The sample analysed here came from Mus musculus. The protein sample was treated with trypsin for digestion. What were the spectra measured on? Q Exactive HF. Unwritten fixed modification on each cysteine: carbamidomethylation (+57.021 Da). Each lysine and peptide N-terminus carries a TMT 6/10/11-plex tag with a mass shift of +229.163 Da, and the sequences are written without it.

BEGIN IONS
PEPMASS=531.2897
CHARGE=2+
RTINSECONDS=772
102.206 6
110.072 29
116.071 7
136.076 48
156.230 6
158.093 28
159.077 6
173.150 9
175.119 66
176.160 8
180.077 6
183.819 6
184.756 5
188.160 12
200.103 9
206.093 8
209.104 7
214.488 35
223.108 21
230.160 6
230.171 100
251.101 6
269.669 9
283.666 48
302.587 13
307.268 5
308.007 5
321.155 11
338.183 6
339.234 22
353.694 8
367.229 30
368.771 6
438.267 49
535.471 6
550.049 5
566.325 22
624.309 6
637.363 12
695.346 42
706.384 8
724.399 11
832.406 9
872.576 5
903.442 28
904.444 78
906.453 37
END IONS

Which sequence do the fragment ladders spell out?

The precursor has m/z 531.2897 and charge 2+, which gives a neutral mass of 1060.565 Da.

With water plus a proton (19.018) as the starting point, the y ladder from the C-terminus reads:
y1 175.119: +156.101 = R
y2 338.183: +163.064 = Y
y? 624.309: +286.126 = an unresolved gap
y? 695.346: +71.037 = A
What is left from the last y ion to MH+: 366.23 = H with the terminal +229.16

b ladder from the N-terminus, baseline proton = 1.007:
b1 367.229: +366.222 = H with the terminal +229.16
b2 438.267: +71.038 = A
b3 566.325: +128.058 = Q
b4 637.363: +71.038 = A
b5 724.399: +87.036 = S
The whole peptide (MH+ - H2O) lies 319.16 above the last b ion, matching possibly R + Y (order not shown)

Peptide: HAQASYR | calculated mass: 1060.562 Da.

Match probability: 99%
Identified fragments:
175.12  y1
338.18  y2
624.31  y5
695.35  y6
367.23  b1
438.27  b2
566.33  b3
637.36  b4
724.40  b5
158.09  y1-NH3
321.16  y2-NH3
706.38  b5-H2O
353.69  b5-H2O 2+
339.23  a1
159.08  internal-AS
200.10  internal-AQ
223.11  internal-SY-CO
251.10  internal-SY
110.07  H immonium
136.08  Y immonium
230.17  whole tag